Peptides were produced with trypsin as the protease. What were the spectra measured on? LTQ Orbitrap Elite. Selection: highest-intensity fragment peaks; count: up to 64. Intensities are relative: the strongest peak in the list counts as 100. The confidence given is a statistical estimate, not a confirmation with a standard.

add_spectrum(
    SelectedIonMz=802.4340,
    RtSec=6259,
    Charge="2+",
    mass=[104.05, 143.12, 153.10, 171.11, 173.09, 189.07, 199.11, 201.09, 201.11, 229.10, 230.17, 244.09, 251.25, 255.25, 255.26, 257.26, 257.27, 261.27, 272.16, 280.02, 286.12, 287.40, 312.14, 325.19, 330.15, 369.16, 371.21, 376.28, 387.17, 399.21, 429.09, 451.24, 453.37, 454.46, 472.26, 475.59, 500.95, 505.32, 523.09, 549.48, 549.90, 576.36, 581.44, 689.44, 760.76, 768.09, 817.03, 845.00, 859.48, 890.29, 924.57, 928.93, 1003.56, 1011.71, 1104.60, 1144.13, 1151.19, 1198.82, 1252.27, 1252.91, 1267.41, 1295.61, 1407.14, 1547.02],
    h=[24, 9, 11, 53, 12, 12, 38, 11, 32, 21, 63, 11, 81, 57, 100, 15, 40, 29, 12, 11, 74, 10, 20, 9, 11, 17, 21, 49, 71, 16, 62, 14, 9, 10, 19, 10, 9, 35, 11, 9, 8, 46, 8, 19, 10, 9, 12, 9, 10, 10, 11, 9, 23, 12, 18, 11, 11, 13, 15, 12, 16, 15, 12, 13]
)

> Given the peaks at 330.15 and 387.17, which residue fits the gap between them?
Observed difference: 57.02. Matching residue: glycine (G). Residue mass: 57.02.

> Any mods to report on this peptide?
Modified: yes (a TMT 6/10/11-plex tag on K13).

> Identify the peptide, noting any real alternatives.
TPMGITAENLAEK(tmt), 0.99

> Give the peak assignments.
286.12 internal-PMG
387.17 b4
230.17 tag ion
171.11 a2
376.28 y1
576.36 y3
199.11 b2
505.32 y2
104.05 immonium M
1003.56 y7
312.14 b3-H2O
689.44 y4
1104.60 y8
369.16 b4-H2O
399.21 internal-PMGI
272.16 internal-GIT
330.15 b3

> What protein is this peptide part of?
Acetyl-CoA acyltransferase 2 (A0A3Q2ECR0), residues 159 to 171.

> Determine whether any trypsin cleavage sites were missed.
Missed sites: 0.

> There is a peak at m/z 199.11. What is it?
mz=199.11; ion=b2; description=the first 2 residues (TP), charge 1+